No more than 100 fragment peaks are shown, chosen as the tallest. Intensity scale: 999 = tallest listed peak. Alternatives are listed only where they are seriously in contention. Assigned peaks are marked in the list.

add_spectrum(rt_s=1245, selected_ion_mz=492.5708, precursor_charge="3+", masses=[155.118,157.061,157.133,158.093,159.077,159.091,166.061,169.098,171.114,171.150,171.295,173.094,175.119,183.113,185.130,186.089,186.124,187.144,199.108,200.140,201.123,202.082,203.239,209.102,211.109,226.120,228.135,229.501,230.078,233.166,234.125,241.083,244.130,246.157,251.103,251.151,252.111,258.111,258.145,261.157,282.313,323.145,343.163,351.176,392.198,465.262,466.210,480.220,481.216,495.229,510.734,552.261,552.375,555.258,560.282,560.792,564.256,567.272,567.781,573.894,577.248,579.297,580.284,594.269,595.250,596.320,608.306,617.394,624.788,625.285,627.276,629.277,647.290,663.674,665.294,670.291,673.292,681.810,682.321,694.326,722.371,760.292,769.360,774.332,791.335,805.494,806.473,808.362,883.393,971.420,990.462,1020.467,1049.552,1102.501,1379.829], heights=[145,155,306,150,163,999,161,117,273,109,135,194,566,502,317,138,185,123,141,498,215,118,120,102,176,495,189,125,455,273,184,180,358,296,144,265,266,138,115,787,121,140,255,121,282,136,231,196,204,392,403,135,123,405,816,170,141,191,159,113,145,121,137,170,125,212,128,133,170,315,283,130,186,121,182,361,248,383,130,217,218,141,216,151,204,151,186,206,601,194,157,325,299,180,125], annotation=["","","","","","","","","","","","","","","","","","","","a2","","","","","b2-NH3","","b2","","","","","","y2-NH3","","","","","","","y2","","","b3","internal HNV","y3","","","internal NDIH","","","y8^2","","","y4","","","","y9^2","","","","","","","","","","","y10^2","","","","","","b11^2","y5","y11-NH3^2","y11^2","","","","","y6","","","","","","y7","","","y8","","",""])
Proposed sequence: LNDIHNVDYMNK
Conf.: confident, 99%
Close rivals: -
Molecular formula: C63H98N18O21S; Monoisotopic mass: 1474.6875 Da; Mass error: +2.1 ppm; Share of listed intensity explained: 28%; Bonds covered: 11 of 11; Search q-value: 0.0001; Residues the ladder does not order: none

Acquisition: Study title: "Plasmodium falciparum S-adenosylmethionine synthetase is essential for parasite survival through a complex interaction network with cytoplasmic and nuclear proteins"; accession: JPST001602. The sample: organism: Plasmodium falciparum; strain: NF54; extract: streptavidin pull-down of biotinylated proteins; method: nanoLC-MS/MS Orbitrap Exploris 480 DDA positive mode. Digestion enzyme: trypsin. Fragmentation = HCD.